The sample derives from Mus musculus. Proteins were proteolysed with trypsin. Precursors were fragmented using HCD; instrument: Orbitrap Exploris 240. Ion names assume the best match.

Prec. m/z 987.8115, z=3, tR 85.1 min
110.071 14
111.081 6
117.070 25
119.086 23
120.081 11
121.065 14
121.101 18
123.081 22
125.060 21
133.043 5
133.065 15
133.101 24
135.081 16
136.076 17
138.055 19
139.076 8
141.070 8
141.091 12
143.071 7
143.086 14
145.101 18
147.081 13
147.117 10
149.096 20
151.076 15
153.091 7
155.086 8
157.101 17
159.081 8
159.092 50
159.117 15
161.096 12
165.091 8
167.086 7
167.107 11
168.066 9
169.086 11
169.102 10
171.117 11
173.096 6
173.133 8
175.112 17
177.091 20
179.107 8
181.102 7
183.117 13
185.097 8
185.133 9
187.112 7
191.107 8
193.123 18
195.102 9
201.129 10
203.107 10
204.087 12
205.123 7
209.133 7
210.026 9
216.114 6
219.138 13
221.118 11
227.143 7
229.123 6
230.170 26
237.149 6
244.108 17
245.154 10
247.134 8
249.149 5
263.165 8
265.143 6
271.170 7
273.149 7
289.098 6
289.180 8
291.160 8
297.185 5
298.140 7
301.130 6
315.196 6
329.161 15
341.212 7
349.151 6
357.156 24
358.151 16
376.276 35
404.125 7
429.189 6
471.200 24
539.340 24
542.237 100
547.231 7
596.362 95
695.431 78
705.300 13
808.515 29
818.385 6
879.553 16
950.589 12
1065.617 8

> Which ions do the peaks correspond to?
{"133.043": "imm C(cam)", "136.076": "imm Y", "159.092": "imm W", "230.170": "tag ion", "329.161": "a3", "349.151": "int(NAY)", "357.156": "b3", "358.151": "int(GWN)", "376.276": "y1", "404.125": "int(C(cam)QD)", "429.189": "int(GWNA)", "471.200": "b4", "539.340": "y2", "542.237": "b5", "596.362": "y3", "695.431": "y4", "705.300": "b6", "808.515": "y5", "818.385": "b7", "879.553": "y6", "950.589": "y7", "1065.617": "y8"}

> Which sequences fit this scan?
(ac)-AGWNAYIDSLMADGTC(cam)QDAAIVGYK(tmt)
Match confidence: 99%
Runners-up: none in contention

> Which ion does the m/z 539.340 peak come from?
m/z 539.340 is due to y2, that is, the last 2 residues (YK), charge 1+.

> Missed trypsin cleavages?
No missed cleavages.

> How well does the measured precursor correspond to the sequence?
The error is +8.1 ppm relative to the theoretical m/z of 987.8035.

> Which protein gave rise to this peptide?
Profilin-1 (Pfn1, P62962), residues 2 to 26.